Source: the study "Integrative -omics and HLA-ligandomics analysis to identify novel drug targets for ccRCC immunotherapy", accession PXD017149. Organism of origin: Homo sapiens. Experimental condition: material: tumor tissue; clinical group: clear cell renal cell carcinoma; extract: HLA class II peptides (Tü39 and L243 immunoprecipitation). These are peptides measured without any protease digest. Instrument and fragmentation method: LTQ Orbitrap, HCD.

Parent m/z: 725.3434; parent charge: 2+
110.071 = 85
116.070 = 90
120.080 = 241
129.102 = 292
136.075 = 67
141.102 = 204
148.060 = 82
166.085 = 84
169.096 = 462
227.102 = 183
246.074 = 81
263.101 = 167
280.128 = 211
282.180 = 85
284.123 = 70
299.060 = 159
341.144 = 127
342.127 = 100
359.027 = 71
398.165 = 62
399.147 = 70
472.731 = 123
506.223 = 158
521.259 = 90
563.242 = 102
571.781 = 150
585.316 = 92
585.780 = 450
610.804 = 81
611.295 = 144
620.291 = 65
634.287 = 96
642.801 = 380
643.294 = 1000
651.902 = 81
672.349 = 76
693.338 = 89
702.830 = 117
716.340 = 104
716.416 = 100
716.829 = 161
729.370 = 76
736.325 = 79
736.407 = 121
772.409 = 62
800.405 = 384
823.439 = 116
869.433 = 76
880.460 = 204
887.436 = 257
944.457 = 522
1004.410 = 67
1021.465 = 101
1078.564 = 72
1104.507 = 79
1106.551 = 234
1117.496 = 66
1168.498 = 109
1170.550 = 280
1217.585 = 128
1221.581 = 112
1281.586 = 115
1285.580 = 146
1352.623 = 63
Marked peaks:
* 120.08 = imm F
* 141.10 = a(2)
* 166.09 = y(1)
* 169.10 = b(2)
* 227.10 = int(PE)
* 263.10 = y(2)-NH3
* 280.13 = y(2)
* 282.18 = b(3)
* 284.12 = int(GPE)
* 341.14 = int(PEN)
* 398.17 = int(GPEN)
* 472.73 = b(10) 2+
* 506.22 = y(4)
* 521.26 = b(11) 2+
* 563.24 = y(5)
* 585.32 = b(5)
* 585.78 = b(12) 2+
* 634.29 = b(13)-NH3 2+
* 642.80 = b(13) 2+
* 672.35 = b(6)
* 693.34 = prec-CH4SO 2+
* 716.34 = prec-H2O 2+
* 716.83 = prec-NH3 2+
* 729.37 = b(7)
* 736.41 = b(8)-CH4SO
* 772.41 = a(8)
* 800.41 = b(8)
* 823.44 = b(9)-CH4SO
* 869.43 = b(9)-H2O
* 880.46 = b(10)-CH4SO
* 887.44 = b(9)
* 944.46 = b(10)
* 1021.47 = y(10)
* 1104.51 = y(11)-CH4SO
* 1106.55 = b(12)-CH4SO
* 1168.50 = y(11)
* 1170.55 = b(12)
* 1217.59 = y(12)-CH4SO
* 1281.59 = y(12)
* 1352.62 = y(13)
Possible sequences:
- PAIM[Oxidation]RSGASGPENF: 99%
Modifications: oxidation on M4
Molecular formula: C61H96N18O21S
Precursor mass error: +0.3 ppm
Bond coverage: 13 of 13
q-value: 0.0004
Taxon: Homo sapiens
Neutral mass: 1448.672 Da